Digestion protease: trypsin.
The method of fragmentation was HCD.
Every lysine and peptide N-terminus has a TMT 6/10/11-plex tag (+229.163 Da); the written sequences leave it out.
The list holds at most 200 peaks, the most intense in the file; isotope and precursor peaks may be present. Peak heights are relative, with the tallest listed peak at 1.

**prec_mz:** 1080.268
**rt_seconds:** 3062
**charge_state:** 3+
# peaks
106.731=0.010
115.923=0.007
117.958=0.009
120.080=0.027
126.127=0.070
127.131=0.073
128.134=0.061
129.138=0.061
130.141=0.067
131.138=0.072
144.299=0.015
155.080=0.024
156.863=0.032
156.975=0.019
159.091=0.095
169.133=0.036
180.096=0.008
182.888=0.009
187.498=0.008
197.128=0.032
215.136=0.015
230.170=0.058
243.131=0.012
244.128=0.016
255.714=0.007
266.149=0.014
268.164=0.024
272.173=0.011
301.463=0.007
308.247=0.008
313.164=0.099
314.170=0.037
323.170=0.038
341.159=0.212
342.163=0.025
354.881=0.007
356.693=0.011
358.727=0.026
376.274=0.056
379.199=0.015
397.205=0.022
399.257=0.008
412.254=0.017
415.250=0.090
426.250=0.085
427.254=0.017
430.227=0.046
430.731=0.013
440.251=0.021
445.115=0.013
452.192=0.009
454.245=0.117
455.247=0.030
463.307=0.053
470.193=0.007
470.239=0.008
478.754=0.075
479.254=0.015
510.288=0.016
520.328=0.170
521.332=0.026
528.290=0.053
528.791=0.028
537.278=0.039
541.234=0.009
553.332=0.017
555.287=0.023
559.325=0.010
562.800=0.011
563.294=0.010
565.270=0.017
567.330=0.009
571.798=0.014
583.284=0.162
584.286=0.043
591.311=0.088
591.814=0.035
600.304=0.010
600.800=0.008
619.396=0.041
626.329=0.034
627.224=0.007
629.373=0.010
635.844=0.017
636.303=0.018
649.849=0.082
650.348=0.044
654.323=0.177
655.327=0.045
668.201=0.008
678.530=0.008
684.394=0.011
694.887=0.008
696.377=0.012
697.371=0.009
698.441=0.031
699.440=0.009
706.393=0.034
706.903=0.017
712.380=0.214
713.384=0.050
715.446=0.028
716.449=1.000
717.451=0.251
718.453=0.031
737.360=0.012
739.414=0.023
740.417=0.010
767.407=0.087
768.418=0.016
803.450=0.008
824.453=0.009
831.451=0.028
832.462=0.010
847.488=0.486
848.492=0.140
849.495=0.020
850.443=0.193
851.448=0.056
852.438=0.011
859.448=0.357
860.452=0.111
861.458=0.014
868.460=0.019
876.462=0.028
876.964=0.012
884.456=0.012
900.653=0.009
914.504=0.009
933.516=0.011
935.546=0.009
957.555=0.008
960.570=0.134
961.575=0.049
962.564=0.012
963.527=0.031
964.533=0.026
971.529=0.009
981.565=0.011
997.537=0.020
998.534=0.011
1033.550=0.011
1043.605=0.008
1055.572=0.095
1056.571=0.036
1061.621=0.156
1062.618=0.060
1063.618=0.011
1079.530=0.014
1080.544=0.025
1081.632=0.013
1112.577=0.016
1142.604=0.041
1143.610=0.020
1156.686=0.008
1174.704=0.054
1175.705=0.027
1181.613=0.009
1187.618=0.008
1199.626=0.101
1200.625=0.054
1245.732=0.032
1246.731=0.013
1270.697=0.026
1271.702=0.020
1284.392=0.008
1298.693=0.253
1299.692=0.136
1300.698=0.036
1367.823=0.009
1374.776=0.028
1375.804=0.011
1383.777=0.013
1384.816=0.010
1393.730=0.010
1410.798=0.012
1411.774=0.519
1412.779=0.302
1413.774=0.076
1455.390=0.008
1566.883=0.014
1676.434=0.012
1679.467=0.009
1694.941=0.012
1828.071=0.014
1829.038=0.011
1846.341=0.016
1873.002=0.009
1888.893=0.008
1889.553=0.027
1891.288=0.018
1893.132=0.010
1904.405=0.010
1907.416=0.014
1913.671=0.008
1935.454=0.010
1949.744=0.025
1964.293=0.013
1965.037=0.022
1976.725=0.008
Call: GQPAEFPVSGVIPGWIEALTLMPVGSK, 0.90
Modified residues: only the fixed ones | Formula: C145[13C]8H242N32[15N]2O40S | Bonds covered: 19 of 26 | Neutral mass: 3237.782 Da | Order not fixed by the main ion series: G1-Q2, P3-E5, P7-V8, P13-I16
Annotation: 120.080 [F immonium]; 126.127 [reporter ion]; 127.131 [reporter ion]; 128.134 [reporter ion]; 129.138 [reporter ion]; 130.141 [reporter ion]; 131.138 [reporter ion]; 155.080 [internal-PG]; 159.091 [W immonium]; 169.133 [internal-PV-CO]; 197.128 [internal-PV]; 215.136 [internal-LT]; 230.170 [tag ion]; 243.131 [internal-IE]; 244.128 [internal-VSG]; 268.164 [internal-IPG]; 314.170 [internal-IEA]; 341.159 [internal-PGW]; 342.163 [internal-PGW iso1]; 358.727 [y5++]; 376.274 [y1]; 399.257 [internal-ALTL]; 415.250 [b2]; 427.254 [internal-IEAL]; 440.251 [internal-PVSGV]; 454.245 [internal-IPGW]; 455.247 [internal-IPGW iso1]; 463.307 [y2]; 520.328 [y3]; 521.332 [y3 iso1]; 553.332 [internal-PVSGVI]; 583.284 [internal-PGWIE]; 584.286 [internal-PGWIE iso1]; 619.396 [y4]; 654.323 [internal-PGWIEA]; 655.327 [internal-PGWIEA iso1]; 698.441 [y5-H2O]; 699.440 [y5-H2O iso1]; 712.380 [b5]; 713.384 [b5 iso1]; 716.449 [y5]; 717.451 [y5 iso1]; 718.453 [y5 iso2]; 831.451 [a6]; 832.462 [a6 iso1]; 847.488 [y6]; 848.492 [y6 iso1]; 849.495 [y6 iso2]; 859.448 [b6]; 860.452 [b6 iso1]; 861.458 [b6 iso2]; 960.570 [y7]; 961.575 [y7 iso1]; 1043.605 [y8-H2O]; 1055.572 [b8]; 1056.571 [b8 iso1]; 1061.621 [y8]; 1062.618 [y8 iso1]; 1063.618 [y8 iso2]; 1142.604 [b9]; 1143.610 [b9 iso1]; 1156.686 [y9-H2O]; 1174.704 [y9]; 1175.705 [y9 iso1]; 1181.613 [b10-H2O]; 1199.626 [b10]; 1200.625 [b10 iso1]; 1245.732 [y10]; 1246.731 [y10 iso1]; 1270.697 [a11]; 1271.702 [a11 iso1]; 1298.693 [b11]; 1299.692 [b11 iso1]; 1300.698 [b11 iso2]; 1374.776 [y11]; 1383.777 [a12]; 1411.774 [b12]; 1412.779 [b12 iso1]; 1413.774 [b12 iso2]